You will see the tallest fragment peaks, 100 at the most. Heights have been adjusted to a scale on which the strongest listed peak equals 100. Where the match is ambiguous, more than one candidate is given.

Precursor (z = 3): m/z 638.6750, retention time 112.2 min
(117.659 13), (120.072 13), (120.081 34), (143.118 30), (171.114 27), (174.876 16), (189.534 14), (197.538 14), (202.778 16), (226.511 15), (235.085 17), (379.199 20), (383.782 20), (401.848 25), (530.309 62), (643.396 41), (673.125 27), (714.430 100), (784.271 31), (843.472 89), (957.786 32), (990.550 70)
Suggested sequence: GIEPNNSVLFEAINLQR
Match probability: 90%
Other contenders: none close
Modified residues: none
Molecular formula: C84H136N24O27
Error: +1.3 ppm
Cleavages seen: 6 of 16
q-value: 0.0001
From protein: Large ribosomal subunit protein uL4 (rplD, P61058)
Location: 25-41
Organism: Staphylococcus aureus
Measured neutral mass: 1913.003 Da
Specificity: one end was not made by the enzyme
Ion assignments: [(120.081, "imm(F)"), (143.118, "a2"), (171.114, "b2"), (379.199, "b4-H2O"), (530.309, "y4"), (643.396, "y5"), (714.430, "y6"), (843.472, "y7"), (990.550, "y8")]

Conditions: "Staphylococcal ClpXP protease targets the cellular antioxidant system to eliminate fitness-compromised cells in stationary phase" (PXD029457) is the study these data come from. The analysed material came from Staphylococcus aureus. Digestion: trypsin. Data acquired on Orbitrap Fusion Lumos.